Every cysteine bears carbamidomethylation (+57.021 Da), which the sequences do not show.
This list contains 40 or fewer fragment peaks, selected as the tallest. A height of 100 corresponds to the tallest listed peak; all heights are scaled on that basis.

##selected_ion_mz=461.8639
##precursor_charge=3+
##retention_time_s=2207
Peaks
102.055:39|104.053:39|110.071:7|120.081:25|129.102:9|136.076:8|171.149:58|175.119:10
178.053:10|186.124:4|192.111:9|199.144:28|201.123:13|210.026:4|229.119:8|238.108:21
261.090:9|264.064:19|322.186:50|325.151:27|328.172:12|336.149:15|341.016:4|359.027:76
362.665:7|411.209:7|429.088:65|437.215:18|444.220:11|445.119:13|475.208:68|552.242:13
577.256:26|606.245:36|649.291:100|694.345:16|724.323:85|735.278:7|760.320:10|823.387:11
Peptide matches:
  RNGM[+15.9949]MEPDDFR, 98%
Calculated mass: 1382.5707 Da; Bonds covered: 8 of 10; Protein: Alpha-actinin-3 (Actn3, O88990); Residues whose order the peaks leave open: R1-G3
Peak assignments: y5 (649.291) | b4 (475.208) | y2 (322.186) | immonium M (104.053) | immonium E (102.055) | b5 (606.245) | y5^2+ (325.151) | immonium F (120.081) | b4^2+ (238.108) | y3 (437.215) | y4 (552.242) | b3 (328.172) | y6-H2O (760.320) | y1 (175.119) | int. ME (261.090) | b4-CH4SO (411.209)

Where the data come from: Sample species: Mus musculus. The sample: extract: anion exchange (Resource Q) protein complex fraction, SDS-PAGE lane in-gel digest. Digestion was done with trypsin. Instrument and fragmentation method: Q Exactive, HCD.